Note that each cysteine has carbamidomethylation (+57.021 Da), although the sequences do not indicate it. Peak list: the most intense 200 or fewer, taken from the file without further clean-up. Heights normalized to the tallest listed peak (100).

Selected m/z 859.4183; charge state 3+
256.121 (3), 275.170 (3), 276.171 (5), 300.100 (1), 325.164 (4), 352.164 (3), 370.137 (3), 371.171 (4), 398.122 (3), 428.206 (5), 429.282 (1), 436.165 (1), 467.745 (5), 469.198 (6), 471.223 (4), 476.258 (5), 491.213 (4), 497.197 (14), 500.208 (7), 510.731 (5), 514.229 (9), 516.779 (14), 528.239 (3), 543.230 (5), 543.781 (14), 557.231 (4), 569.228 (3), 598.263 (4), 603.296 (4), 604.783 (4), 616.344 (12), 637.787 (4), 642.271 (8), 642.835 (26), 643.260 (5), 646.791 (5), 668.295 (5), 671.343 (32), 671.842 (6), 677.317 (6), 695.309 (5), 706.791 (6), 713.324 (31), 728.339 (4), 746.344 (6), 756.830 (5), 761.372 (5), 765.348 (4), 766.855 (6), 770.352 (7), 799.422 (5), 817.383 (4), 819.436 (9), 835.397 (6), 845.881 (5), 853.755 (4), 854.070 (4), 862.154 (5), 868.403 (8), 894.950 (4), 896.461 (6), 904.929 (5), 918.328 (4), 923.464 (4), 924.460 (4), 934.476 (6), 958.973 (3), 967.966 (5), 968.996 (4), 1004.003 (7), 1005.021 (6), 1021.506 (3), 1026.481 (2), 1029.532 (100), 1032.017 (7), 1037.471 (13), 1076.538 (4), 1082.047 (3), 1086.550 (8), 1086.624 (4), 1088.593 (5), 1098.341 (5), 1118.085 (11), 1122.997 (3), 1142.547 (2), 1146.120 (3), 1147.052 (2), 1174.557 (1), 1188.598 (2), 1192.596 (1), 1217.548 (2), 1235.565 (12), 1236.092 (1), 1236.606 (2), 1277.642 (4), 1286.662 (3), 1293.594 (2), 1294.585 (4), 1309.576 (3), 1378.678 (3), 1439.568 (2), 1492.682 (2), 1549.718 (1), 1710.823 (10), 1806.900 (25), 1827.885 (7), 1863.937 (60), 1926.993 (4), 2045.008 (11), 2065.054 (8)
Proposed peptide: GNDGAVGAAGPP[+15.9949]GPTGPTGPP[+15.9949]GFP[+15.9949]GAVGAK
ID confidence: outside chance
Measured neutral mass: 2575.233 Da
Peak labels:
275.170,y3
819.436,y9
1029.532,y11
1086.550,y12
543.781,y12(2+)
642.835,y14(2+)
671.343,y15(2+)
1806.900,y20
1863.937,y21
967.966,y22(2+)
1032.017,y24(2+)
514.229,b6
642.271,b8
713.324,b9
770.352,b10
1037.471,b13
1235.565,b15
894.950,y20-H2O(2+)
923.464,y21-H2O(2+)
958.973,y22-H2O(2+)
2045.008,y24-H2O
497.197,b6-NH3
695.309,b9-H2O
1217.548,b15-H2O
853.755,precursor-NH3(3+)
671.842,y15(2+) 13C

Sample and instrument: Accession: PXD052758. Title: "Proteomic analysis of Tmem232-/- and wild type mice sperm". In terms of species, the sample is from Mus musculus. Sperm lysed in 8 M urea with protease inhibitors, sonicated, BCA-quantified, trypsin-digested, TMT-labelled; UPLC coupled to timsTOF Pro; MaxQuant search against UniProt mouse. Sample conditions: material: sperm from caudal epididymis; time: 8 weeks old; multiplexed genotypes: Tmem232 knockout and wild type. Peptides were produced with trypsin as the protease. The instrument in this experiment was timsTOF Pro. Fragment m/z values are singly charged equivalents where a charge could be assigned, and as recorded otherwise.